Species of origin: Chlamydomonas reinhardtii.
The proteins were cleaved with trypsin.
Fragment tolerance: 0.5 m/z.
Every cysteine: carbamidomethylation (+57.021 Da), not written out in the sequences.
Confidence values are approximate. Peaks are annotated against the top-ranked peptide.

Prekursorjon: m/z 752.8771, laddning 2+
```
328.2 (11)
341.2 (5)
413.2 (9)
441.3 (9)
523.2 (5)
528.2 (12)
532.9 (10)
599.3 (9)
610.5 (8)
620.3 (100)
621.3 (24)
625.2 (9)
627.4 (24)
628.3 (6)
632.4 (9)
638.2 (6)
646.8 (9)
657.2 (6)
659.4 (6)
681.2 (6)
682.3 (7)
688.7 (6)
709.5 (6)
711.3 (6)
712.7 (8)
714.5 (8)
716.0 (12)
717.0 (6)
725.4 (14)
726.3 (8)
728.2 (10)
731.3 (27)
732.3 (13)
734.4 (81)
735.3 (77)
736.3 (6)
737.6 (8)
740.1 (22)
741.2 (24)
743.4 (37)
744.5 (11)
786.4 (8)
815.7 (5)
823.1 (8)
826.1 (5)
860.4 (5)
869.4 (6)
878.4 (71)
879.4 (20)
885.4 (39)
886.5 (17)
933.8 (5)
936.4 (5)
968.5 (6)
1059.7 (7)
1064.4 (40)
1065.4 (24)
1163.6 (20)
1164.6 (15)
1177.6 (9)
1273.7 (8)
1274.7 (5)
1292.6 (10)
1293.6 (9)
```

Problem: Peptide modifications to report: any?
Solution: Modifications to report: none.

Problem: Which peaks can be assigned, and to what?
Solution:
mz,ion
328.2,b3
413.2,a4
441.3,b4
523.2,y4
532.9,y8++
599.3,a5
620.3,y5
621.3,y5 M+1
627.4,b5
628.3,b5 M+1
646.8,y10++
731.3,y6-H2O
743.4,parent-H2O++
860.4,y7-H2O
878.4,y7
879.4,y7 M+1
885.4,b7
886.5,b7 M+1
1064.4,y8
1065.4,y8 M+1
1177.6,y9
1273.7,b10
1292.6,y10
1293.6,y10 M+1

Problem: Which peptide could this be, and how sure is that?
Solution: LVDLWEEPYQGR (confidence 99%)